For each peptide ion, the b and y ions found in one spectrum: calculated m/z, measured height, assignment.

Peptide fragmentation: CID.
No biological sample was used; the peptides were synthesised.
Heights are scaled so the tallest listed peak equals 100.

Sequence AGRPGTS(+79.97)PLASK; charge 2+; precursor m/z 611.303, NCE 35
234.1448 [22] y2+
270.6481 [1] b6++
285.1670 [52] b3+
305.1819 [17] y3+
341.6622 [6] y6++
354.1472 [6] b7++
382.2197 [2] b4+
392.1860 [2] y7++
402.6736 [1] b8++
418.2660 [4] y4+
420.6968 [3] y8++
439.2412 [3] b5+
459.2157 [6] b9++
469.2231 [5] y9++
494.7342 [8] b10++
515.3188 [100] y5+
538.2502 [14] b11++
540.2889 [90] b6+
547.2737 [14] y10++
575.7844 [9] y11++
682.3171 [4] y6+
707.2872 [9] b7+
783.3648 [3] y7+
840.3863 [6] y8+
917.4241 [20] b9+
937.4390 [49] y9+
988.4612 [27] b10+
1075.4932 [9] b11+
1093.5402 [4] y10+

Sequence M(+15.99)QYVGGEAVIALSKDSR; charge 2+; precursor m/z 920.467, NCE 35
262.1510 [9] y2+
276.1013 [5] b2+
377.1779 [5] y3+
439.1646 [27] b3+
505.2729 [9] y4+
538.2330 [14] b4+
592.3049 [45] y5+
701.3884 [9] y14++
705.3890 [32] y6+
776.4261 [64] y7+
781.3185 [9] b7+
782.9201 [27] y15++
846.9494 [5] y16++
852.3557 [14] b8+
889.5101 [95] y8+
951.4241 [9] b9+
988.5786 [27] y9+
1059.6157 [41] y10+
1064.5081 [14] b10+
1135.5452 [14] b11+
1188.6583 [9] y11+
1245.6797 [23] y12+
1248.6293 [14] b12+
1302.7012 [100] y13+
1401.7697 [41] y14+
1564.8330 [18] y15+
1578.7832 [41] b15+

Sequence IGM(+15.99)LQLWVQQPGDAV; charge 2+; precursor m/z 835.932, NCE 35
431.2323 [2] b4+
458.2245 [72] y5+
559.2908 [11] b5+
586.2831 [26] y6+
672.3749 [36] b6+
714.3417 [53] y7+
813.4101 [72] y8+
858.4542 [60] b7+
957.5226 [64] b8+
999.4894 [32] y9+
1085.5812 [43] b9+
1112.5735 [11] y10+
1213.6398 [100] b10+
1482.7410 [2] b13+

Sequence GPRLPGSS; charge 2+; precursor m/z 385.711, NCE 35
289.6741 [20] b6++
308.6743 [30] y6++
333.1901 [100] b7++
347.1561 [40] y4+
424.2667 [30] b4+
521.3195 [10] b5+
578.3409 [20] b6+
665.3729 [20] b7+

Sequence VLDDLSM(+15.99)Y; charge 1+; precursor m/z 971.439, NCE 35
328.1867 [8] b3+
329.1166 [13] y2+
416.1486 [49] y3+
443.2137 [27] b4+
529.2327 [20] y4+
556.2977 [44] b5+
643.3297 [35] b6+
644.2596 [20] y5+
759.2866 [35] y6+
790.3651 [100] b7+
872.3706 [6] y7+